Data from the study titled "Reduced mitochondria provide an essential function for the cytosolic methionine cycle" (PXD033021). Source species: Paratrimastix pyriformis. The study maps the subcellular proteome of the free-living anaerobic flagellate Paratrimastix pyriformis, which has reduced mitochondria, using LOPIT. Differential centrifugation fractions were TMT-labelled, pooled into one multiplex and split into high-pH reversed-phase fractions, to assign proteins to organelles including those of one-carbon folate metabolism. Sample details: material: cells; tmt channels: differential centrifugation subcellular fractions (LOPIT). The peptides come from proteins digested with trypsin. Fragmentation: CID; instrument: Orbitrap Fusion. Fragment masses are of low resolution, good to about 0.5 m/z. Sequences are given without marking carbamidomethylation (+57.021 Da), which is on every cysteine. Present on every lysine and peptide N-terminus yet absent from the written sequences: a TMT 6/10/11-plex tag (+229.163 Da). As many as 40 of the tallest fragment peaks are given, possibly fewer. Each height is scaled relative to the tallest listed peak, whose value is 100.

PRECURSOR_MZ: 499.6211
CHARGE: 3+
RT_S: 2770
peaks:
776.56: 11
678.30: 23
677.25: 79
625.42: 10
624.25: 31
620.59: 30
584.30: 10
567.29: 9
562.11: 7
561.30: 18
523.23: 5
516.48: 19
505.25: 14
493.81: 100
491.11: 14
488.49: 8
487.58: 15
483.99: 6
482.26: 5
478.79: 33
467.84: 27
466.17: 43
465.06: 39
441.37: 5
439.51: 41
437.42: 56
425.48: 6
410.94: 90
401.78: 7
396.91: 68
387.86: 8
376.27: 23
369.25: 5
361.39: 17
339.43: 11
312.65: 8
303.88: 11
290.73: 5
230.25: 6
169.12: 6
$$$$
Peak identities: 376.27 y1+, 505.25 y2+, 677.25 y4+, 339.43 y4++, 776.56 y5+, 437.42 y6++, 516.48 y8++, 567.29 b3+, 624.25 b4+, 312.65 b4++, 361.39 b5++, 410.94 b6++, 439.51 b7++, 561.30 b9++, 401.78 b6-H2O++, 466.17 b2+ or y7++, 493.81 precursor-H2O+++, 625.42 b4+ 13C, 678.30 y4+ 13C
Best match: VHTGPVGDEK - secure
Modified residues: only the fixed ones | Elemental formula: C60[13C]8H111N15[15N]2O20 | Monoisotopic mass: 1495.8400 Da | Precursor mass error: +1.0 ppm | Share of listed intensity explained: 66% | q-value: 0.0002 | Organism: Paratrimastix pyriformis | Precursor neutral mass: 1495.841 Da